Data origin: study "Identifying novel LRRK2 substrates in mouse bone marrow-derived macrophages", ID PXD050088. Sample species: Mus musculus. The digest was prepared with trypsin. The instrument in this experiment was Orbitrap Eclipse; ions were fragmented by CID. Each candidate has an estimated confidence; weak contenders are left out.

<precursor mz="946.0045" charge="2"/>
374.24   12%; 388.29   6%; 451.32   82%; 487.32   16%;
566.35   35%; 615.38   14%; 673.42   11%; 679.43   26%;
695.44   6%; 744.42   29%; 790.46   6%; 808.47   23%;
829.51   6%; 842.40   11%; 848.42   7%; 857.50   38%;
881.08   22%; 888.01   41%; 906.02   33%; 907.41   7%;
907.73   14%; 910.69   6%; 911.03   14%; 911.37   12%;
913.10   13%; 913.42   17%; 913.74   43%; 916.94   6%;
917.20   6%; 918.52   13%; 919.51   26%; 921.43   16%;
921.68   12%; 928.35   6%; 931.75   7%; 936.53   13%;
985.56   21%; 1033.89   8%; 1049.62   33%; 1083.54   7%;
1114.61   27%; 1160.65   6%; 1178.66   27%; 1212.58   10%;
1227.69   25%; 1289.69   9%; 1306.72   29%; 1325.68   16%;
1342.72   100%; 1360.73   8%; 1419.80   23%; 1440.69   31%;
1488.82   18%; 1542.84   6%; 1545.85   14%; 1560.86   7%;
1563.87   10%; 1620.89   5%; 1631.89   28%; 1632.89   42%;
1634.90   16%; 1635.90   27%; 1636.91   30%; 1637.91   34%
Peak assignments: b9-H3PO4 at 1342.72; y1 at 451.32; b5-H3PO4 at 857.50; y2 at 566.35; y6 at 1049.62; b9 at 1440.69; b4-H3PO4 at 744.42; y8 at 1306.72; b7-H3PO4 at 1114.61; y7 at 1178.66; y3 at 679.43; y5-NH3 at 919.51; b8-H3PO4 at 1227.69; y4 at 808.47; y9 at 1419.80; b6-H3PO4 at 985.56; b8 at 1325.68; b2-H3PO4 at 487.32; b3-H3PO4 at 615.38; y5-H2O at 918.52; y5 at 936.53; b4 at 842.40; b7 at 1212.58; y8-NH3 at 1289.69; b6 at 1083.54; y7-H2O at 1160.65; y4-H2O at 790.46
Rank 1: [+304.2071]-S[+79.9663]IQEIQELDK[+304.2071]
ID confidence: 99%
Formula: C67[13C]14H138N15[15N]4O29P | Calculated mass: 1889.9997 Da | Share of listed intensity explained: 55% | Protein match: Rho GDP-dissociation inhibitor 1 (Arhgdia, Q99PT1) | Location: 34-43 | Organism: Mus musculus | Measured neutral mass: 1889.994 Da | Residues the ladder does not order: none